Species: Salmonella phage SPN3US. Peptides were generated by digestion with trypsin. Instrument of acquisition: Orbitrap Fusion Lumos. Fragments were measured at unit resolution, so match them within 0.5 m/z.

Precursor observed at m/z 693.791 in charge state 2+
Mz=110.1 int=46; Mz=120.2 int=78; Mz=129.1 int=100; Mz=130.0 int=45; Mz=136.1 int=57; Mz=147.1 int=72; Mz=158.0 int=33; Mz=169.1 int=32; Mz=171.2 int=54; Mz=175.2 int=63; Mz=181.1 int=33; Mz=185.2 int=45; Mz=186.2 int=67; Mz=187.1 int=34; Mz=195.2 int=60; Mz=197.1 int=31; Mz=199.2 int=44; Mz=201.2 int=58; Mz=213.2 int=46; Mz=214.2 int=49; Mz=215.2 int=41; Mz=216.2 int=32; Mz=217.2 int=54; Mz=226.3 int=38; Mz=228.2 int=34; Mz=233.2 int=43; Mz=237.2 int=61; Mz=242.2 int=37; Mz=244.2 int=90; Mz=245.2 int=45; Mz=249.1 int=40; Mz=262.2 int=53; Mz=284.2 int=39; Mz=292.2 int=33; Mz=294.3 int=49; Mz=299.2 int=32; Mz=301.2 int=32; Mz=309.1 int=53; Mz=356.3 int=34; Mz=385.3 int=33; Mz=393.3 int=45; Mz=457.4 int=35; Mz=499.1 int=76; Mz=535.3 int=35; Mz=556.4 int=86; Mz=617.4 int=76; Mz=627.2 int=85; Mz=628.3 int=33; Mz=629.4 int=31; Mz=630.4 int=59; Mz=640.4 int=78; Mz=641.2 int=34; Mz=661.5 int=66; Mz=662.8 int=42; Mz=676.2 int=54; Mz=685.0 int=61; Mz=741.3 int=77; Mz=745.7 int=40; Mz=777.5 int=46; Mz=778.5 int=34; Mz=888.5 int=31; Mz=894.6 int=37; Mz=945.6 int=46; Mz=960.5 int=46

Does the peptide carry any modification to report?
Yes, it is modified: cyclisation to pyroglutamate on the N-terminus.

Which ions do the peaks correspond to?
y1 +R 175.2
y2 +S 262.2
y3 +M 393.3
y4 +Y 556.4
y5 +A 627.2
y6 +N 741.3
y7 +F 888.5
y8 +G 945.6
b2 +(-17.03)-QS 199.2
b5 +QDG 499.1
a2 171.2
a3 299.2
precursor-H2O++ 685.0
Imm-F 120.2
Imm-Y 136.1
y5 13C 628.3

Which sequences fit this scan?
#1 (-17.03)-QSQDGFNAYMSR (0.99)

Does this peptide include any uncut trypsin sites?
None.

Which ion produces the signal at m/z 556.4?
The identity of the m/z 556.4 peak is y4: the last 4 residues (YMSR), charge 1+.

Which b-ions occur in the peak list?
b2 and b5.

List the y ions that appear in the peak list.
y1, y2, y3, y4, y5, y6, y7 and y8.